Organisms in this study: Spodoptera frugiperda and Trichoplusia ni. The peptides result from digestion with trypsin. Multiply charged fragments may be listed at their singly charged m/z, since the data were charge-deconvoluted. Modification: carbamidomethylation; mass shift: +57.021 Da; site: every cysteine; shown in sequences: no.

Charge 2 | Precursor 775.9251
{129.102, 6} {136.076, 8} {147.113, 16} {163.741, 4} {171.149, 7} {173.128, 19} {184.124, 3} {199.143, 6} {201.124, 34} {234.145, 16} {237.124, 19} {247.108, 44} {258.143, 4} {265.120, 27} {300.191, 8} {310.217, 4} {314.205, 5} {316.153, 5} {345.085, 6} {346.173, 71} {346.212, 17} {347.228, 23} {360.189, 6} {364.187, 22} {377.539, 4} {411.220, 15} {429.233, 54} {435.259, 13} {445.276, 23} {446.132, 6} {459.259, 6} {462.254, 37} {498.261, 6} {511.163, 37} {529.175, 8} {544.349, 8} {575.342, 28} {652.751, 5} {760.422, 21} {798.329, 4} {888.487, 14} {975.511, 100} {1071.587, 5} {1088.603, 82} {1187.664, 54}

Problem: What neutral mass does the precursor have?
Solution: (m/z − 1.00728) × 2 = 1549.836 Da.

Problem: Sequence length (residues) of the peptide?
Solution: It contains 14 residues.

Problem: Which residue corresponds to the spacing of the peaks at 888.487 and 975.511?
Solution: The observed gap, 87.024, agrees with the residue mass of serine (S), 87.032.

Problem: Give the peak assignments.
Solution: 129.10 is y1-H2O, 136.08 is Y immonium, 147.11 is y1, 171.15 is internal VV-CO, 173.13 is internal TV-CO, 199.14 is internal VV, 201.12 is internal TV, 237.12 is a2, 247.11 is b2-H2O, 258.14 is y2-NH3, 265.12 is b2, 300.19 is internal TVV, 316.15 is internal TDV, 346.17 is b3-H2O, 346.21 is y3, 364.19 is b3, 445.28 is y4, 544.35 is y5, 760.42 is y7, 888.49 is y8, 975.51 is y9, 1071.59 is y10-NH3, 1088.60 is y10, 1187.66 is y11

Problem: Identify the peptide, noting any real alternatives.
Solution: YTVVLSQTDVVAQK (prob. 99%)

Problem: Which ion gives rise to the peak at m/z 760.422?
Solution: That's y7 at m/z 760.422, in other words the last 7 residues (TDVVAQK), charge 1+.